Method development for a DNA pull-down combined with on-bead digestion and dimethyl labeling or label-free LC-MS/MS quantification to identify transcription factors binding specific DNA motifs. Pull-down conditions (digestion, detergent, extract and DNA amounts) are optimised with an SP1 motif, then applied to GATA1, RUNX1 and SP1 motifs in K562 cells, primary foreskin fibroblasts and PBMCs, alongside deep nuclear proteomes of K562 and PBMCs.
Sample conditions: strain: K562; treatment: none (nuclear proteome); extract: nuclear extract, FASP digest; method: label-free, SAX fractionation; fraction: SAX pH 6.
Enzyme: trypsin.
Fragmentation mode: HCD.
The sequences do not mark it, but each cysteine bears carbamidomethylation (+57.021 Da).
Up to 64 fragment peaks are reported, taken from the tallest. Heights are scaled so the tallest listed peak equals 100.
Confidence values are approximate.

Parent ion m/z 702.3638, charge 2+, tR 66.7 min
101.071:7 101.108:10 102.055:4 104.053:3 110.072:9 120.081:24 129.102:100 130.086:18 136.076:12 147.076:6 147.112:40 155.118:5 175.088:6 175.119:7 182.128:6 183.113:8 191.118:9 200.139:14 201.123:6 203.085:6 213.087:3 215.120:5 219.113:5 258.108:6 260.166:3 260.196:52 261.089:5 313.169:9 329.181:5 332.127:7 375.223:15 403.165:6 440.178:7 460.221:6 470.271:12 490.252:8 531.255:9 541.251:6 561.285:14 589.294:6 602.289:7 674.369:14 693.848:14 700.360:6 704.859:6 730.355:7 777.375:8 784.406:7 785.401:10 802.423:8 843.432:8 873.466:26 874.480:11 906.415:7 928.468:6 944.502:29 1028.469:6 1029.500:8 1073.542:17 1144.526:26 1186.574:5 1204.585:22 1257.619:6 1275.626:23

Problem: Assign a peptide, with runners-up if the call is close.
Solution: KAMEAAQLADDLK
Confidence: 99%
Alternative assignments: n/a

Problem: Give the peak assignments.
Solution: 101.071 imm. Q | 101.108 a1 | 102.055 imm. E | 104.053 imm. M | 129.102 y1-H2O | 130.086 y1-NH3 | 147.112 y1 | 175.088 int AM-CO | 182.128 b2-H2O | 183.113 b2-NH3 | 200.139 b2 | 203.085 int AM | 260.196 y2 | 261.089 int ME | 313.169 b3-H2O | 332.127 int AME | 375.223 y3 | 403.165 int AMEA | 460.221 b4 | 490.252 y4 | 531.255 b5 | 561.285 y5 | 602.289 b6 | 674.369 y6 | 693.848 precursor-NH3 2+ | 730.355 b7 | 785.401 y7-NH3 | 802.423 y7 | 843.432 b8 | 873.466 y8 | 944.502 y9 | 1029.500 b10 | 1073.542 y10 | 1144.526 b11 | 1186.574 y11-H2O | 1204.585 y11 | 1257.619 b12 | 1275.626 y12

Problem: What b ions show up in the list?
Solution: b2, b4, b5, b6, b7, b8, b10, b11 and b12.

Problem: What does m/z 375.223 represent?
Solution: Ion y3 is the peak at m/z 375.223: the last 3 residues (DLK), charge 1+.

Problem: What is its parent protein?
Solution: E3 ubiquitin-protein ligase BRE1A (RNF20, Q5VTR2), residues 836 to 848.